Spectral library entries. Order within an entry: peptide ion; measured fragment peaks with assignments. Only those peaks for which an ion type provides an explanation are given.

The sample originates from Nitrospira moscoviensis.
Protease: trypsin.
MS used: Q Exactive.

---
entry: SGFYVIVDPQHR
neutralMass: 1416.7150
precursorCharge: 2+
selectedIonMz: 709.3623
mass: [110.071, 120.080, 136.075, 175.118, 292.127, 427.195, 455.189, 537.286, 652.307, 751.372, 864.456, 963.530]
rel: [224, 578, 234, 154, 412, 112, 147, 1000, 101, 90, 248, 112]
annotation: ["immonium H", "immonium F", "immonium Y", "y1", "b3", "a4", "b4", "y4", "y5", "y6", "y7", "y8"]
Confidence in the match: high, 99%

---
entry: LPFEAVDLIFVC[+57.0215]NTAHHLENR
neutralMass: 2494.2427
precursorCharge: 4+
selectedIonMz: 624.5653
mass: [175.117, 183.148, 211.142, 289.160, 374.171, 376.127, 418.202, 445.208, 487.255, 531.287, 544.277, 546.270, 558.292, 617.271, 617.775, 626.283, 659.301, 668.345, 675.817, 749.352, 772.386, 805.399, 876.440, 885.462, 977.488]
rel: [371, 198, 138, 430, 264, 111, 279, 459, 143, 388, 504, 111, 182, 130, 229, 1000, 149, 550, 433, 538, 807, 488, 296, 299, 204]
annotation: ["y1", "a2", "b2", "y2", "internal-PFE", "internal-C[+57.0215]NT", "y3", "internal-PFEA", "b4", "y4", "internal-PFEAV", "y9^2", "b5", "y10-18^2", "y10-17^2", "y10^2", "internal-PFEAVD", "y5", "y11^2", "y12^2", "b7", "y6", "y7", "b8", "y8"]
Confidence in the match: high, 99%

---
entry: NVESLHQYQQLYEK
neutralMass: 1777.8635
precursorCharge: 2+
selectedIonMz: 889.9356
mass: [129.102, 130.085, 136.075, 147.112, 186.123, 214.117, 258.144, 266.124, 276.154, 343.159, 412.180, 430.191, 439.219, 525.270, 618.805, 680.338, 808.395, 971.481, 1082.518, 1099.518, 1236.619]
rel: [314, 343, 508, 379, 1000, 495, 346, 154, 291, 139, 211, 164, 582, 136, 163, 270, 168, 285, 183, 207, 272]
annotation: ["y1-18", "y1-17", "immonium Y", "y1", "a2", "b2", "y2-18", "internal-HQ", "y2", "b3", "b4-18", "b4", "y3", "b5-18", "y9^2", "b6", "b7", "y7", "y8-17", "b9", "y9"]
Confidence in the match: high, 99%

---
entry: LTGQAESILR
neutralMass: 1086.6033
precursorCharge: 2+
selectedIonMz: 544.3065
mass: [84.045, 86.097, 101.071, 102.055, 131.081, 141.065, 158.091, 159.076, 173.128, 175.118, 186.086, 187.143, 197.128, 201.122, 215.138, 254.149, 257.123, 271.175, 287.133, 288.202, 358.170, 399.725, 401.285, 488.317, 617.358, 688.395, 799.428, 816.451, 856.449, 873.474, 974.521]
rel: [73, 1000, 176, 30, 25, 23, 43, 73, 132, 240, 135, 607, 101, 39, 334, 86, 45, 59, 92, 103, 31, 99, 53, 256, 272, 486, 42, 101, 62, 681, 183]
annotation: ["immonium E-18", "immonium L/I", "immonium Q", "immonium E", "internal-TG-28", "internal-TG-18", "y1-17", "internal-TG", "internal-SI-28", "y1", "internal-GQ", "a2", "b2-18", "internal-SI", "b2", "b3-18", "internal-GQA", "y2-17", "internal-TGQ", "y2", "internal-TGQA", "y7-18^2", "y3", "y4", "y5", "y6", "y7-17", "y7", "y8-17", "y8", "y9"]
Confidence in the match: high, 99%